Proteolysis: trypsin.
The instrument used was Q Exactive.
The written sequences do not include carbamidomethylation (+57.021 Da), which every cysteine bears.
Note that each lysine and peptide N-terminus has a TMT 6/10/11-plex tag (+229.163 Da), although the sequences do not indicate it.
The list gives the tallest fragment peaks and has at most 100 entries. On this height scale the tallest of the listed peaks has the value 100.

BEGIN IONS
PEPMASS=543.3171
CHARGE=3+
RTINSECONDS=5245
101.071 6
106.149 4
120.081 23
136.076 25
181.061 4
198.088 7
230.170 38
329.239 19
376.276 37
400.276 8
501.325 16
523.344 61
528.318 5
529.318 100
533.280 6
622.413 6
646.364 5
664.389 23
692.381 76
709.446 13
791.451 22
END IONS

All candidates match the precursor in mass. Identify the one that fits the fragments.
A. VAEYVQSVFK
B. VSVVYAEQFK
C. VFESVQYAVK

Pick A, VAEYVQSVFK. The b and y ions that match come to 9 for A, 3 for B and 5 for C.

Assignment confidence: 0.99
Fragment matches:
376.28  y1
523.34  y2
622.41  y3
709.45  y4
329.24  b1
400.28  b2
529.32  b3
692.38  b4
791.45  b5
501.33  a3
664.39  a4
101.07  imm(Q)
120.08  imm(F)
136.08  imm(Y)
230.17  tag ion